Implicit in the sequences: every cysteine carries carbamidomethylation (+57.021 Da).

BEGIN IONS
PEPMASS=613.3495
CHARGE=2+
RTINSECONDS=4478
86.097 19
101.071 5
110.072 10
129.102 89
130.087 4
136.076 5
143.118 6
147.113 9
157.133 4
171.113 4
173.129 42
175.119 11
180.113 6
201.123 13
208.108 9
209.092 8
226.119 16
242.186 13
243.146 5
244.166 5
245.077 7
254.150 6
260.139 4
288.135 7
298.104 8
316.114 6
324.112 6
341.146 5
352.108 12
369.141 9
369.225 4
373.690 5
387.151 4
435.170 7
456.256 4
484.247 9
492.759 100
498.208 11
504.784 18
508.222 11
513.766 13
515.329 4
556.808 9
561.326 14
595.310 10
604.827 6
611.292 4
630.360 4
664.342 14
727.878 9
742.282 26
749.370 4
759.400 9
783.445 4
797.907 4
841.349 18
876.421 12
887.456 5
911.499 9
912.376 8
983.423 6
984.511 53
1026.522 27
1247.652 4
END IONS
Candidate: LKPQEDLQVR
Reliability: 99%
Runners-up: none in contention
PTMs: none; Calculated monoisotopic mass: 1224.6826 Da; Precursor mass error: +1.5 ppm; Explained intensity: 30%; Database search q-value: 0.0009; Order not fixed by the main ion series: L7-V9
Peaks accounted for: y1 = 175.119, y4 = 515.329, y5 = 630.360, y6 = 759.400, y7 = 887.456, y8 = 984.511, y8^2 = 492.759, y9^2 = 556.808, b2 = 242.186, y8-NH3^2 = 484.247, immonium L/I = 86.097, immonium Q = 101.071
Looks chimeric with: EDAAVEDYCR [z=2] - b2 = 245.077, b3 = 316.114, b4 = 387.151, y5 = 742.282, y6 = 841.349, y8 = 983.423

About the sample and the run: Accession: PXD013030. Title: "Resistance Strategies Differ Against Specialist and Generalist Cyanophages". For digestion, trypsin was used. The instrument in this experiment was Q Exactive; ions were fragmented by HCD.